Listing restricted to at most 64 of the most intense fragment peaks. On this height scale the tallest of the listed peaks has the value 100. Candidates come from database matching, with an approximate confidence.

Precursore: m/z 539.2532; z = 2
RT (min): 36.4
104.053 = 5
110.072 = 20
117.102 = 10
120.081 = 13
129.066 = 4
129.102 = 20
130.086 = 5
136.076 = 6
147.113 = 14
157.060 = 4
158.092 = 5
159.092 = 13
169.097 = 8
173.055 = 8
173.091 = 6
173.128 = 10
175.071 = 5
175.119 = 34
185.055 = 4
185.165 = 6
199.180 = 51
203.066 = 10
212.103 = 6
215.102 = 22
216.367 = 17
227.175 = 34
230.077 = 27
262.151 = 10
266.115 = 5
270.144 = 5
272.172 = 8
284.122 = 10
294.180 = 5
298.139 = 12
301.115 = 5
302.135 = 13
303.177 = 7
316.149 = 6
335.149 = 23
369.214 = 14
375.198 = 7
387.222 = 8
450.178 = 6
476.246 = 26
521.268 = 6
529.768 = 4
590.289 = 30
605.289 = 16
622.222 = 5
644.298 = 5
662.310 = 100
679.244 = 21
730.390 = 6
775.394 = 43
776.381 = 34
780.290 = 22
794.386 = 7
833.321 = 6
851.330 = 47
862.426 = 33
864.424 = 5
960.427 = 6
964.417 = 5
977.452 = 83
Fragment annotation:
y1	175.119
y2	335.149
y3	450.178
y5	622.222
y6	679.244
y7	780.290
y8	851.330
y9	964.417
b2	227.175
y1-NH3	158.092
y8-H2O	833.321
a2	199.180
int(GGD)	230.077
Best match: LLATGGDDC(+57.02)R
Est. probability: 99%
Modified residues: carbamidomethylation on C9; Molecular formula: C42H72N14O17S; Error: -0.2 ppm; Cleavages seen: 8 of 9; Source protein: Katanin p80 WD40 repeat-containing subunit B1 (KATNB1, Q9BVA0); Protein's organism: Homo sapiens; Order not fixed by the main ion series: G6-D7

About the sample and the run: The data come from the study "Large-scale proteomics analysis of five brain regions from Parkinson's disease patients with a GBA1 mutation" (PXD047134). The sample derives from Homo sapiens. Non-targeted proteomics of post-mortem brain tissue from Parkinson's disease patients with a GBA1 mutation, idiopathic Parkinson's disease patients and matched controls. The study asks how protein levels and pathways differ between these groups across five brain regions. Experimental condition: material: brain tissue; clinical group: idiopathic Parkinson's disease. The protein sample was treated with trypsin for digestion. MS/MS on Q Exactive HF, fragmentation by HCD.